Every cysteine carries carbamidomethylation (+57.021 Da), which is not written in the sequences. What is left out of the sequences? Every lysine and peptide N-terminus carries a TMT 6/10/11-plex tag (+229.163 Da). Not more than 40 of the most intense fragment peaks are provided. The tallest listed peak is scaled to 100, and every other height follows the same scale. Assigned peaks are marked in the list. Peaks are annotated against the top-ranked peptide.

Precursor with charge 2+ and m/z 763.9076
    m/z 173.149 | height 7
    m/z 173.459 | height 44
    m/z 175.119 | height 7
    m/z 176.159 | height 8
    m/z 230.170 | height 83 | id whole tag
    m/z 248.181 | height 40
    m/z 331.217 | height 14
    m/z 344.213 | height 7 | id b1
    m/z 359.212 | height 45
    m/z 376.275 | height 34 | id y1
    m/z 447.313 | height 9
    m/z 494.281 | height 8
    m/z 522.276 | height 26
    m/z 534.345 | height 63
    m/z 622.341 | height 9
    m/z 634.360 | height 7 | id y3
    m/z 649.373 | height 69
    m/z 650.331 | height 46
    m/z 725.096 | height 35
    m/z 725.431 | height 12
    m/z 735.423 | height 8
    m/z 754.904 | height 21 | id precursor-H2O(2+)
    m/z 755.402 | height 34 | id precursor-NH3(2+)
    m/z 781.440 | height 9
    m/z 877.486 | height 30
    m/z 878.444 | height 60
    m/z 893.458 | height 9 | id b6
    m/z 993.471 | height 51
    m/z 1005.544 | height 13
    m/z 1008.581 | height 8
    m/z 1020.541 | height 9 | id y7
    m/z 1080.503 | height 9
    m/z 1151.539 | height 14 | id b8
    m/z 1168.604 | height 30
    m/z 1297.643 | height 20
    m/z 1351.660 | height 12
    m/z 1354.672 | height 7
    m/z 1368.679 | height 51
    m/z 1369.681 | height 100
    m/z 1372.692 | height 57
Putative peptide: NYGLTDEEK, fairly confident, 90%
Molecular formula: C61[13C]8H109N13[15N]2O23
Theoretical neutral mass: 1525.8030 Da
Precursor mass error: -1.5 ppm
Share of listed intensity explained: 19%
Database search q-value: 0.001
Taxon: Homo sapiens
Observed mass: 1525.801 Da
Order not fixed by the main ion series: G3-D6

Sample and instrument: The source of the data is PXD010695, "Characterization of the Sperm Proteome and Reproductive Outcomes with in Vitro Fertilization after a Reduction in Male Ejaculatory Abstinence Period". The sample analysed here came from Homo sapiens. Proteolysis was carried out with trypsin. Spectra were recorded on Orbitrap Fusion using HCD fragmentation.